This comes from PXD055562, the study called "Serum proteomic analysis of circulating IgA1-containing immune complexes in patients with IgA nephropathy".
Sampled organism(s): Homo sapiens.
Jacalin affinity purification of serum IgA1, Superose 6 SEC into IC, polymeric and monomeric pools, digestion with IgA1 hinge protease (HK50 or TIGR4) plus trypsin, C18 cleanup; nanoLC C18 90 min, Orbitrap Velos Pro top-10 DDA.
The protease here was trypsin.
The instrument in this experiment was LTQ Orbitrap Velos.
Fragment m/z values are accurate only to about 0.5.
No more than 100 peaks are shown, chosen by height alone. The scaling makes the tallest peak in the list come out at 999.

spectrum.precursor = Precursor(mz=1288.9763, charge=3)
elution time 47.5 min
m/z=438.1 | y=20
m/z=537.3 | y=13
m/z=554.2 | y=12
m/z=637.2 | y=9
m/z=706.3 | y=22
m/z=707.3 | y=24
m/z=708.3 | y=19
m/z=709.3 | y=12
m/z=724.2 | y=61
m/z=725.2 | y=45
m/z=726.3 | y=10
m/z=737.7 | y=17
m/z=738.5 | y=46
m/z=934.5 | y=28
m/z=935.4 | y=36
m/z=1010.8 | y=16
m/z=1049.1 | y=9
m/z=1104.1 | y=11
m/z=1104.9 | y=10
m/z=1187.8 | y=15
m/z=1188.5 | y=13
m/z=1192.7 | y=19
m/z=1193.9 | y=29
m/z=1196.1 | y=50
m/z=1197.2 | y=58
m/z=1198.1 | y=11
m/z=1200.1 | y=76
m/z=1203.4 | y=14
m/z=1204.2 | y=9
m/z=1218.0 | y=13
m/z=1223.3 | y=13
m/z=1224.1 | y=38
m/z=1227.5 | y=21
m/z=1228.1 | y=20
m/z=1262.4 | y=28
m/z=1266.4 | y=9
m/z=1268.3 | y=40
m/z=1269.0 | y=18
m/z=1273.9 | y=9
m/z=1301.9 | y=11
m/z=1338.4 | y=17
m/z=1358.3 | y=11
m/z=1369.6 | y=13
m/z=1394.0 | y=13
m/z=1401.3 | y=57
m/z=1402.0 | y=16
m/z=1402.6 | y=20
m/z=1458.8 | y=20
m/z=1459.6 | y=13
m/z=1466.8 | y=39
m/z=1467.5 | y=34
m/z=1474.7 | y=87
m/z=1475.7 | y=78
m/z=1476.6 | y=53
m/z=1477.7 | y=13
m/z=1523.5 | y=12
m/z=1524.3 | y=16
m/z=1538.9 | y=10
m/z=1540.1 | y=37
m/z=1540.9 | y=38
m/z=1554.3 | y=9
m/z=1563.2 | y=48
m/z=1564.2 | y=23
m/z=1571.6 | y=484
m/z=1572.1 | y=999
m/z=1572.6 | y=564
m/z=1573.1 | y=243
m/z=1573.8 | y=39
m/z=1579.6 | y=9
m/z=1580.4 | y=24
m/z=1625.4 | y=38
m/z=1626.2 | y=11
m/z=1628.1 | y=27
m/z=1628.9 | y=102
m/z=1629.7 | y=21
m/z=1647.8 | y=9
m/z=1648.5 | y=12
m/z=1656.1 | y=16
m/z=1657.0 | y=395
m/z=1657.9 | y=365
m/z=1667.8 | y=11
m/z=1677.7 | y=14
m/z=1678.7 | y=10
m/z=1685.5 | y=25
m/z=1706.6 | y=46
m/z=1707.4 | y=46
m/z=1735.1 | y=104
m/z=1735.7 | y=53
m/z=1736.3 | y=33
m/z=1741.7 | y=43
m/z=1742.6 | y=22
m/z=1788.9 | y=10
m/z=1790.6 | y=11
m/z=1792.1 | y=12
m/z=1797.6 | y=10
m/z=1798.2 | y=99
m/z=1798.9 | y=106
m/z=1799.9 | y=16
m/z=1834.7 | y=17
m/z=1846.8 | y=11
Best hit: VVAQGVGIPEDSIFTM(ox)ADRGECVPGEQEPEPILIPR 90%
Formula: C168H270N44O56S2; Calculated mass: 3863.9074 Da; Mass error: -0.1 ppm; Matched intensity: 15%; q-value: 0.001; Protein match: Protein AMBP (AMBP, P02760); Observed mass: 3863.907 Da; Order not shown by the fragments: V1-A3, Q4-I8, P9-V23, P24-E28, P29-R36
Assignments: y8 934.5; b23 2+ 1196.1; y13 1474.7; y13 13C 1475.7; y28 2+ 1571.6; y33 2+ 1798.2